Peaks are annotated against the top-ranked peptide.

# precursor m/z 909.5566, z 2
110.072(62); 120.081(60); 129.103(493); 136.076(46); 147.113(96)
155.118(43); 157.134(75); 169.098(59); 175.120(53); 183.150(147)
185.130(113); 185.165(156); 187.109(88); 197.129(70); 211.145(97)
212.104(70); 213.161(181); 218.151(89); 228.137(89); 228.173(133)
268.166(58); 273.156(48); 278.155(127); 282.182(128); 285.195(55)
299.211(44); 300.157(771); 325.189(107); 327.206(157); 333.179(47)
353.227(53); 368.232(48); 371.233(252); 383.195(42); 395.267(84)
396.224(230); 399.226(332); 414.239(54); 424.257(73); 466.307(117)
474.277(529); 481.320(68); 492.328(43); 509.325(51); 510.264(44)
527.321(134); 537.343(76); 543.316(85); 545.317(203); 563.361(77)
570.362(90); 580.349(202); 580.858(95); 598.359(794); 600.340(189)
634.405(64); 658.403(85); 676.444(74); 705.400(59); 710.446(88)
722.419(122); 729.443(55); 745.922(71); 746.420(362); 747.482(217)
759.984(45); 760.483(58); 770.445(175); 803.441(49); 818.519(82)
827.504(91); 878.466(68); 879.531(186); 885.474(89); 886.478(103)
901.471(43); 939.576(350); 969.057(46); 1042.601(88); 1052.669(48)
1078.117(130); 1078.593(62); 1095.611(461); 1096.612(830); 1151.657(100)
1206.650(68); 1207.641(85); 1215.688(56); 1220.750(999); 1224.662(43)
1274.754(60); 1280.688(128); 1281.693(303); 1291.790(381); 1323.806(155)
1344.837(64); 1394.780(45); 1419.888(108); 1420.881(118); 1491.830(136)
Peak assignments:
ion	m/z
y1 +K	147.113
y2 +M	278.155
y4 +PV	474.277
y5 +A	545.317
y6 +L	658.403
y7 +A	729.443
y9 +PL	939.576
y10 +L	1052.669
y12 +PA	1220.750
y13 +A	1291.790
y14 +K	1419.888
y14(2+)	710.446
y15(2+) +V	759.984
b2 +AL	185.130
b3 +D	300.157
b4 +V	399.226
b5 +K	527.321
b6 +A	598.359
b9 +PAL	879.531
b12(2+) +PLA	580.858
b14 +LA	1344.837
y1-18	129.103
y13-17	1274.754
b6-18	580.349
b17-18(2+)	827.504
a2	157.134
a4	371.233
a6	570.362
int AP	169.098
int LP-28	183.150
int PV	197.129
int LP	211.145
int VK	228.173
int APV	268.166
int PAL	282.182
int VKA	299.211
int KAPA	368.232
int ALPL	395.267
int DVKA	414.239
int PLALA	466.307
int PALPLA	563.361
y15(2+)+i	760.483
y14+i	1420.881
Candidates, best first:
#1 ALDVKAPALPLALAPVMK: 99%
Formula: C85H148N20O21S
Mass error: +7.6 ppm
Explained intensity: 55%
Looks chimeric with: VLNPLGQPIDGLGPLDAK, 2+, precursor 909.02. Ions: b2 213.161, y2 218.151, b3 327.206, y3 333.179, b4 424.257, b5 537.343, y5 543.316, y6 600.340, y8 770.445, y9 885.474, y11 1095.611, y13 1280.688

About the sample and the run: The study's record names Nitratidesulfovibrio vulgaris str. Hildenborough and Methanococcus maripaludis S2. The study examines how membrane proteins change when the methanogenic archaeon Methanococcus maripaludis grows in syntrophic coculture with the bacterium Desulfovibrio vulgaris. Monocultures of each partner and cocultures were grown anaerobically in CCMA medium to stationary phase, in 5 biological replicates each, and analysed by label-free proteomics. Sample details: material: whole cells; medium: CCMA medium, anaerobic, 37 °C; time: stationary phase. The digesting enzyme was trypsin. Setup: Orbitrap Exploris 480, HCD.